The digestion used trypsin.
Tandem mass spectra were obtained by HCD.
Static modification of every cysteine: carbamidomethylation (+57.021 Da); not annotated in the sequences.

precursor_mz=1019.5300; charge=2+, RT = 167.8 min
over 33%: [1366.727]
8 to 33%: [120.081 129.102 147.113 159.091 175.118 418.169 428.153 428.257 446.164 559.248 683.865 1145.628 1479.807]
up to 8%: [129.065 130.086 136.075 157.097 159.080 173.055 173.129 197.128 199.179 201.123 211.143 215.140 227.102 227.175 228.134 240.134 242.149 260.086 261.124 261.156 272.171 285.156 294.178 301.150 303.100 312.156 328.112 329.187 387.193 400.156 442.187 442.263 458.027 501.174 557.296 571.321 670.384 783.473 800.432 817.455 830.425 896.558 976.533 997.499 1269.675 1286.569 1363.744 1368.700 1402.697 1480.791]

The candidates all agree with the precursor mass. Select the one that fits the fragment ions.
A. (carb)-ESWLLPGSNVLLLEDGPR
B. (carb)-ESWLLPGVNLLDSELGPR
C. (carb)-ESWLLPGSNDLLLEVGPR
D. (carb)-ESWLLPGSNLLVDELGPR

C fits best. Totals of matched b and y ions: 11 for A, 13 for B, 16 for C and 12 for D.

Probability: 0.99
Annotation:
175.118 → y1
272.171 → y2
329.187 → y3
428.257 → y4
557.296 → y5
670.384 → y6
783.473 → y7
896.558 → y8
1269.675 → y12
1366.727 → y13
683.865 → y13(2+)
1479.807 → y14
173.055 → b1
260.086 → b2
446.164 → b3
559.248 → b4
428.153 → b3-H2O
418.169 → a3
129.102 → internal VG-CO
157.097 → internal VG
199.179 → internal LL-CO
211.143 → internal LP
227.175 → internal LL
159.091 → imm(W)